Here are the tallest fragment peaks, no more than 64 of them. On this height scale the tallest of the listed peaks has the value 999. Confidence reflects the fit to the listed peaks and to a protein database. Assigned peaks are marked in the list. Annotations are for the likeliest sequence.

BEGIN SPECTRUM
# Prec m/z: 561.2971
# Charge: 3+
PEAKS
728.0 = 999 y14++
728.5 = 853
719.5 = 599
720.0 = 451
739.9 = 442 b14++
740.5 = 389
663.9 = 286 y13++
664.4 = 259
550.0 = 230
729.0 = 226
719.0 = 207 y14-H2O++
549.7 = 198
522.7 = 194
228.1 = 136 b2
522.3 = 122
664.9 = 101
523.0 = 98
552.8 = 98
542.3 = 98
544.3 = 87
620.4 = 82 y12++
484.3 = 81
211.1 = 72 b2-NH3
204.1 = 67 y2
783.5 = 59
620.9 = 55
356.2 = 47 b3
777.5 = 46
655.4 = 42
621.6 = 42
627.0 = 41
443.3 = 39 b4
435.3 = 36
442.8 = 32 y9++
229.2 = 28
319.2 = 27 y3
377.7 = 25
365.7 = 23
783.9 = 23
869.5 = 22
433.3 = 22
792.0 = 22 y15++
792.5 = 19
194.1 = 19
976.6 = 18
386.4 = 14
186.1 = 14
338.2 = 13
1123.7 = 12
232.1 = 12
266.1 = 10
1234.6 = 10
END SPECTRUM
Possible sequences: {"VQQSFAHGARPALDGK": 0.90}
Calculated monoisotopic mass: 1680.8696 Da

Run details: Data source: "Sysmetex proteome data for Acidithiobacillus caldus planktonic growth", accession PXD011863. Organism(s): Acidithiobacillus caldus. The sample: material: planktonic cells. The proteins underwent trypsin digestion. Note that the instrument was LTQ Orbitrap Elite. MS2 resolution: low (0.5 m/z tolerance).